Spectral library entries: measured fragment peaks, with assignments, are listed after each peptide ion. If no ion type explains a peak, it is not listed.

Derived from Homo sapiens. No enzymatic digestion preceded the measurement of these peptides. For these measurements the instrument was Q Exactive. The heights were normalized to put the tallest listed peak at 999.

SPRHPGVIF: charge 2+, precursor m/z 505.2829
1) 120.079: 44 (imm(F))
2) 166.086: 49 (y1+)
3) 254.152: 50 (int. PGV)
4) 279.171: 68 (y2+)
5) 341.194: 39 (b3+)
6) 367.233: 31 (int. PGVI)
7) 478.252: 208 (b4+)
8) 532.313: 29 (y5+)
9) 632.326: 404 (b6+)
10) 703.398: 522 (a7+)
11) 731.394: 999 (b7+)
12) 816.479: 133 (a8+)
13) 844.482: 201 (b8+)
Assignment confidence: 0.99

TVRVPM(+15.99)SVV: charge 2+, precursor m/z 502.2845
1) 159.113: 92 (int. SV-CO)
2) 169.096: 32 (int. SV-H2O)
3) 173.128: 125 (a2+)
4) 187.108: 46 (int. SV)
5) 201.123: 74 (b2+)
6) 217.154: 30 (y2+)
7) 245.095: 30 (int. PM(+15.99))
8) 341.688: 25 (b6-H2O++)
9) 357.224: 60 (b3+)
10) 428.296: 30 (a4+)
11) 456.292: 161 (b4+)
12) 500.264: 41 (int. RVPM(+15.99))
13) 553.347: 117 (b5+)
14) 636.383: 108 (b6-CH4SO+)
15) 700.380: 619 (b6+)
16) 723.414: 104 (b7-CH4SO+)
17) 739.445: 27 (y7-CH4SO+)
18) 759.417: 181 (a7+)
19) 769.402: 886 (b7-H2O+)
20) 787.411: 999 (b7+)
21) 803.445: 58 (y7+)
22) 822.478: 33 (b8-CH4SO+)
23) 858.485: 200 (a8+)
24) 868.471: 71 (b8-H2O+)
25) 886.480: 240 (b8+)
Assignment confidence: 0.99

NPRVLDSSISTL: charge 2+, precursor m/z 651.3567
1) 132.102: 141 (y1+)
2) 161.092: 67 (int. ST-CO)
3) 171.076: 72 (int. ST-H2O)
4) 189.087: 268 (int. ST)
5) 201.124: 68 (int. SI)
6) 215.139: 291 (y2-H2O+)
7) 233.148: 308 (y2+)
8) 254.161: 72 (int. PR)
9) 302.171: 63 (y3-H2O+)
10) 320.182: 82 (y3+)
11) 426.223: 75 (b8-H2O++)
12) 576.803: 67 (b11-H2O++)
13) 580.356: 126 (b5+)
14) 695.382: 374 (b6+)
15) 782.414: 146 (b7+)
16) 851.436: 616 (b8-H2O+)
17) 869.446: 744 (b8+)
18) 954.537: 531 (a9+)
19) 982.530: 999 (b9+)
20) 1051.556: 498 (b10-H2O+)
21) 1069.562: 397 (b10+)
22) 1152.608: 111 (b11-H2O+)
Assignment confidence: 0.99